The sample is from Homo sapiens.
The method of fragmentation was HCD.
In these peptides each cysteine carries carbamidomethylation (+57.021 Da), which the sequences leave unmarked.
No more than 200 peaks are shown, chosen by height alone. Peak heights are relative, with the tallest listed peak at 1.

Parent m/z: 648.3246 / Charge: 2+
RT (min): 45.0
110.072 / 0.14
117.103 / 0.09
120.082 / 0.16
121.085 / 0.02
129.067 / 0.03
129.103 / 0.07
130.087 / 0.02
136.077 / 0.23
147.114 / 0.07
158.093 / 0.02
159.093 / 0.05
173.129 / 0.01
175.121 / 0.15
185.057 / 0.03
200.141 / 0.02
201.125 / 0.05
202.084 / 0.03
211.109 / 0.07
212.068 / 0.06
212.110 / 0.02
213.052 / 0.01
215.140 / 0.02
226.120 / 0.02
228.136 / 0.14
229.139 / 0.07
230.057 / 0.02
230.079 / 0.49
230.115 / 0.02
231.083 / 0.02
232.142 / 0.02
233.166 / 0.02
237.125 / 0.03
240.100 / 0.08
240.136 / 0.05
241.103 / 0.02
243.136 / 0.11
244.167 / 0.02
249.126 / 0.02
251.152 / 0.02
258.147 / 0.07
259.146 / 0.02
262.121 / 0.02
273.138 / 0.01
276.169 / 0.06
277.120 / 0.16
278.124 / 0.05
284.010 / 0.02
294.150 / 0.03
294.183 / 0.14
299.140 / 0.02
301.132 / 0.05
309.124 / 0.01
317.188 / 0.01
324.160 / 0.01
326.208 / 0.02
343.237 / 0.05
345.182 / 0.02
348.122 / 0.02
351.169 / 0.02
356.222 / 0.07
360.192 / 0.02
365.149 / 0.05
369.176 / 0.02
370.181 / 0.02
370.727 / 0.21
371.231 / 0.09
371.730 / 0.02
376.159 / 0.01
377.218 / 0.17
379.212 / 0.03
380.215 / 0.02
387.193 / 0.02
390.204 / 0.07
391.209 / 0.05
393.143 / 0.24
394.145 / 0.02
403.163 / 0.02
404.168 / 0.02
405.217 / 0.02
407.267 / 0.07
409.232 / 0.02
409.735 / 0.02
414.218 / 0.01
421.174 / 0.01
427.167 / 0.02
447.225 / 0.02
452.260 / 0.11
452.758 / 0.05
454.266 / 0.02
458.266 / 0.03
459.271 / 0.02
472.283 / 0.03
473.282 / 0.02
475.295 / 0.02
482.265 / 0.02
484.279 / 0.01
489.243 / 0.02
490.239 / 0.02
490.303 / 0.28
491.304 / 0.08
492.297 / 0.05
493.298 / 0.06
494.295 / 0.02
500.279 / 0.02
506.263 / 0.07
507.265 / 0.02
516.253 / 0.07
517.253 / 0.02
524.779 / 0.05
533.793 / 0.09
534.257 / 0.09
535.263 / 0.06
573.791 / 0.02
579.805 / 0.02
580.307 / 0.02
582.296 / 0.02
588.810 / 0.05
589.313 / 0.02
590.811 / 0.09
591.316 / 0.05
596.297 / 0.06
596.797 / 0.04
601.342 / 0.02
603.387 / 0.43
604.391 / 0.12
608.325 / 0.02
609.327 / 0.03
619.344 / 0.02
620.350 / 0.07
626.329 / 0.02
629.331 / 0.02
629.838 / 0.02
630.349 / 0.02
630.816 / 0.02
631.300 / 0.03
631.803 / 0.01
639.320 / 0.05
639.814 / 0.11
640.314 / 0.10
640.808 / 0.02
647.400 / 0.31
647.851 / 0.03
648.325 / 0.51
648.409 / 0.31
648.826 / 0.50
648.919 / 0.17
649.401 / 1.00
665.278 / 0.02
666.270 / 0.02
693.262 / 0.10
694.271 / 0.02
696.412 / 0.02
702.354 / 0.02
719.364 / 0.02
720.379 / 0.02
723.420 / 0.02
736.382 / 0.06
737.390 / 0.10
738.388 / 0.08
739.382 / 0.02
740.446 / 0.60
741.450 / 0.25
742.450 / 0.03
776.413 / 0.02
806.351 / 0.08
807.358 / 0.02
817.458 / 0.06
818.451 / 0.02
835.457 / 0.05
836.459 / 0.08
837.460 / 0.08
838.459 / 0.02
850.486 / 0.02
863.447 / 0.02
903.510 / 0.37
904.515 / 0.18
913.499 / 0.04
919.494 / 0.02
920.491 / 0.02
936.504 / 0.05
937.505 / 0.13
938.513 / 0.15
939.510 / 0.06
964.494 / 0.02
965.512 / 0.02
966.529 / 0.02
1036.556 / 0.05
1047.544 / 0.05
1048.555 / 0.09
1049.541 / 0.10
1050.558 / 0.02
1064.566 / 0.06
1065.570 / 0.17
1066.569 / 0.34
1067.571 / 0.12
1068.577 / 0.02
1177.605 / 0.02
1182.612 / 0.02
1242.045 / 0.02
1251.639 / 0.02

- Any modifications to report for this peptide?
  The answer is no.

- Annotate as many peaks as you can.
  y(1) = 175.121 | y(2) = 276.169 | y(3) = 377.218 | y(4) = 490.303 | y(5) = 603.387 | y(6) = 740.446 | y(6)^2+ = 370.727 | y(7) = 903.510 | y(7)^2+ = 452.260 | y(8) = 1066.569 | y(8)^2+ = 533.793 | y(9)^2+ = 590.811 | b(2) = 230.079 | b(3) = 393.143 | b(5) = 693.262 | b(6) = 806.351 | y(1)-NH3 = 158.093 | y(2)-NH3 = 259.146 | y(3)-NH3 = 360.192 | y(6)-NH3 = 723.420 | y(8)-H2O = 1048.555 | y(8)-NH3 = 1049.541 | y(8)-H2O^2+ = 524.779 | y(9)-NH3^2+ = 582.296 | b(2)-H2O = 212.068 | b(2)-NH3 = 213.052 | a(2) = 202.084 | a(3) = 365.149 | a(5) = 665.278 | p-H2O^2+ = 639.320 | p-NH3^2+ = 639.814 | p^2+ = 648.325 | LT internal = 215.140 | HL internal = 251.152 | YH-CO internal = 273.138 | YH internal = 301.132 | YHL internal = 414.218 | imm. H = 110.072 | imm. Y = 136.077 | b(2) iso1 = 231.083 | y(6)^2+ iso1 = 371.231 | y(6)^2+ iso2 = 371.730 | b(3) iso1 = 394.145 | y(7)^2+ iso1 = 452.758 | y(4) iso1 = 491.304 | y(9)^2+ iso1 = 591.316 | y(5) iso1 = 604.391 | p-NH3^2+ iso1 = 640.314 | p^2+ iso1 = 648.826 | b(5) iso1 = 694.271 | y(6) iso1 = 741.450 | y(6) iso2 = 742.450 | b(6) iso1 = 807.358 | y(7) iso1 = 904.515 | y(8) iso1 = 1067.571 | y(8) iso2 = 1068.577

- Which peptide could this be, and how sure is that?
  DNYYHLLTTR
Chance of being right: 99%

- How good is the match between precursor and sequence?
  Theory gives m/z 648.3226; the error is then +3.1 ppm.

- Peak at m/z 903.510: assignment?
  Peak m/z 903.510 -> y(7): the last 7 residues (YHLLTTR), charge 1+.